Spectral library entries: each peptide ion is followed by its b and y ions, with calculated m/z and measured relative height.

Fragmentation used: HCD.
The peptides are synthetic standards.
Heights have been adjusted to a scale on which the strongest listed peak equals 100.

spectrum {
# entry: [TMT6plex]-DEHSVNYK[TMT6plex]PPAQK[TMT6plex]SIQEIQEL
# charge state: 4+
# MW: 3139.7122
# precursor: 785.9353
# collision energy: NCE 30
#m/z (Th)  I  label
132.10  11  y(1)
261.14  3  y(2)
306.15  5  b(3)^2
345.20  10  b(1)
349.67  11  b(4)^2
389.20  5  y(3)
399.20  3  b(5)^2
456.22  6  b(6)^2
474.24  6  b(2)
477.93  19  b(8)^3
510.28  2  b(9)^3
537.76  3  b(7)^2
608.99  2  b(12)^3
611.30  5  b(3)
716.39  43  b(8)^2
728.08  12  b(13)^3
757.09  12  b(14)^3
764.91  3  b(9)^2
794.78  33  b(15)^3
837.47  37  b(16)^3
848.96  4  b(11)^2
880.48  100  b(17)^3
918.18  53  b(18)^3
960.87  39  b(19)^3
1003.88  8  b(20)^3
}

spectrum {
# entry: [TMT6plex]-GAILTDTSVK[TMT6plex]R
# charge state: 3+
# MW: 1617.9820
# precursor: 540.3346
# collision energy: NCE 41
#m/z (Th)  I  label
175.12  52  y(1)
266.69  2  y(2)^2
287.19  14  b(1)
316.23  2  y(3)^2
358.23  42  b(2)
359.74  5  y(4)^2
410.27  100  y(5)^2
467.78  4  y(6)^2
471.31  61  b(3)
518.30  4  y(7)^2
532.38  1  y(2)
574.85  5  y(8)^2
584.40  33  b(4)
666.91  3  y(10)^2
685.44  9  b(5)
718.48  5  y(4)
722.94  15  b(10)^2
800.47  47  b(6)
819.52  11  y(5)
901.52  4  b(7)
934.55  8  y(6)
988.55  7  b(8)
1035.60  15  y(7)
1087.62  3  b(9)
1148.68  13  y(8)
1261.77  2  y(9)
}

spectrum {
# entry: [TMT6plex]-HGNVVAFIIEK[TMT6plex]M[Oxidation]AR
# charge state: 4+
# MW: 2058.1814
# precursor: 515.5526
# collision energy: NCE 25
#m/z (Th)  I  label
175.12  1  y(1)
269.65  21  b(3)^2
319.18  63  b(4)^2
367.23  1  b(1)
368.72  22  b(5)^2
369.22  9  y(7)^3
375.73  2  y(4)^2
404.24  18  b(6)^2
418.25  2  y(8)^3
440.25  6  y(5)^2
441.93  1  y(9)^3
477.77  3  b(7)^2
496.79  23  y(6)^2
534.31  1  b(8)^2
538.29  12  b(3)
553.33  21  y(7)^2
626.87  42  y(8)^2
637.36  25  b(4)
662.39  100  y(9)^2
711.92  23  y(10)^2
736.43  6  b(5)
761.45  2  y(11)^2
807.47  5  b(6)
954.54  2  b(7)
}

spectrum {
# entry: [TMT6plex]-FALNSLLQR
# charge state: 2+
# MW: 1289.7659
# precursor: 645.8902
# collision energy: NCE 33
#m/z (Th)  I  label
175.12  100  y(1)
303.18  11  y(2)
377.24  59  b(1)
416.26  8  y(3)
448.28  37  b(2)
529.35  5  y(4)
561.36  27  b(3)
616.38  11  y(5)
675.40  22  b(4)
730.42  17  y(6)
762.43  39  b(5)
843.50  19  y(7)
875.52  40  b(6)
914.54  39  y(8)
988.60  30  b(7)
1116.66  16  b(8)
}

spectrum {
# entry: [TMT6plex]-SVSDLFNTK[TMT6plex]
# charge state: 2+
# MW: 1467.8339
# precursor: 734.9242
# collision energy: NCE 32
#m/z (Th)  I  label
317.20  38  b(1)
376.28  34  y(1)
416.27  34  b(2)
477.32  25  y(2)
503.30  14  b(3)
591.37  30  y(3)
618.33  100  b(4)
731.41  29  b(5)
738.43  31  y(4)
851.52  51  y(5)
878.48  16  b(6)
966.55  8  y(6)
992.53  11  b(7)
1053.58  19  y(7)
1093.57  6  b(8)
1152.65  10  y(8)
}

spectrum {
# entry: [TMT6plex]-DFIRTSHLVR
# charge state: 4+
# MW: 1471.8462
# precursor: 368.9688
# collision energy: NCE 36
#m/z (Th)  I  label
175.12  97  y(1)
194.14  3  y(3)^2
262.67  13  y(4)^2
274.19  100  y(2)
306.18  3  y(5)^2
345.20  69  b(1)
356.71  1  y(6)^2
376.89  3  y(9)^3
381.23  30  b(4)^2
387.27  85  y(3)
431.75  10  b(5)^2
434.76  4  y(7)^2
475.27  27  b(6)^2
491.30  7  y(8)^2
492.27  42  b(2)
524.33  7  y(4)
543.80  10  b(7)^2
564.84  6  y(9)^2
605.35  15  b(3)
611.36  6  y(5)
712.41  4  y(6)
949.53  3  b(6)
}

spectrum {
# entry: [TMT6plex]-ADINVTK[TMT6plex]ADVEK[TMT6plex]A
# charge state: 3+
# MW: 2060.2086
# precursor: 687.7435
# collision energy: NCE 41
#m/z (Th)  I  label
301.21  20  b(1)
416.23  100  b(2)
447.31  32  y(2)
529.32  19  b(3)
576.36  17  y(3)
600.87  13  b(7)^2
609.88  6  y(7)^2
636.39  7  b(8)^2
643.36  46  b(4)
660.40  11  y(8)^2
675.42  42  y(4)
693.90  54  b(9)^2
709.93  5  y(9)^2
742.43  19  b(5)
743.44  13  b(10)^2
766.96  8  y(10)^2
790.45  14  y(5)
807.96  9  b(11)^2
823.50  8  y(11)^2
843.48  11  b(6)
861.49  22  y(6)
881.01  9  y(12)^2
}

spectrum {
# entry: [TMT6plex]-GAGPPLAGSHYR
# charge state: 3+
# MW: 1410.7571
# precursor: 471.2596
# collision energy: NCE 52
#m/z (Th)  I  label
175.12  7  y(1)
238.12  1  y(3)^2
287.19  6  b(1)
338.18  3  y(2)
358.23  20  b(2)
415.25  100  b(3)
512.30  2  b(4)
619.29  1  y(5)
690.33  2  y(6)
}

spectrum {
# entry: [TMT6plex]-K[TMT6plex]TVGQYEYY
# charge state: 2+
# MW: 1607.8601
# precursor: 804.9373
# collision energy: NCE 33
#m/z (Th)  I  label
182.08  6  y(1)
345.14  11  y(2)
422.79  5  b(4)^2
486.82  35  b(5)^2
568.35  31  b(6)^2
587.43  6  b(1)
632.87  100  b(7)^2
688.48  3  b(2)
714.40  23  b(8)^2
787.54  3  b(3)
844.57  2  b(4)
972.62  6  b(5)
1135.69  2  b(6)
1264.73  5  b(7)
}

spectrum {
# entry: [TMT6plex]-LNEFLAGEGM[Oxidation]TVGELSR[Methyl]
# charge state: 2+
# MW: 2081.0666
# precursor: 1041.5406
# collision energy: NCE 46
#m/z (Th)  I  label
189.13  65  y(1)
276.17  9  y(2)
343.25  59  b(1)
389.25  25  y(3)
457.30  59  b(2)
518.29  4  y(4)
575.31  10  y(5)
586.34  100  b(3)
674.38  42  y(6)
733.41  67  b(4)
775.43  9  y(7)
846.49  37  b(5)
917.53  20  b(6)
974.55  11  b(7)
1103.59  8  b(8)
1160.61  7  b(9)
}

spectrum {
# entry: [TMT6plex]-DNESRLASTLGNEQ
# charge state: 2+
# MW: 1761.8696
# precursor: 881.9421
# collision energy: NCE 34
#m/z (Th)  I  label
147.08  40  y(1)
276.12  16  y(2)
345.20  64  b(1)
447.18  8  y(4)
459.24  16  b(2)
508.27  8  b(7)^2
551.79  12  b(8)^2
588.28  56  b(3)
602.31  28  b(9)^2
658.85  28  b(10)^2
675.31  12  b(4)
687.36  32  b(11)^2
744.39  88  b(12)^2
808.91  100  b(13)^2
831.42  16  b(5)
1015.54  8  b(7)
1088.57  8  y(10)
1175.60  36  y(11)
1316.70  4  b(10)
1373.72  12  b(11)
1418.69  32  y(13)
}

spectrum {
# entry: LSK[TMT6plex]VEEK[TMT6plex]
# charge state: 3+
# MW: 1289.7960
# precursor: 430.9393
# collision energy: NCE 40
#m/z (Th)  I  label
201.12  22  b(2)
376.28  100  y(1)
393.75  7  b(5)^2
505.32  78  y(2)
545.85  12  y(5)^2
558.38  39  b(3)
589.36  19  y(6)^2
634.36  60  y(3)
733.43  13  y(4)
}

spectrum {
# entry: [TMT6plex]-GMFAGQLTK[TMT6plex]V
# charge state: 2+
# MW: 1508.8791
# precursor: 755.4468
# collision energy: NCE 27
#m/z (Th)  I  label
287.19  9  b(1)
418.23  23  b(2)
475.34  16  y(2)
565.30  23  b(3)
576.39  21  y(3)
636.34  29  b(4)
689.48  16  y(4)
693.36  10  b(5)
696.91  100  b(9)^2
817.53  4  y(5)
821.42  14  b(6)
874.56  31  y(6)
934.50  15  b(7)
945.59  22  y(7)
1035.55  8  b(8)
1092.66  18  y(8)
}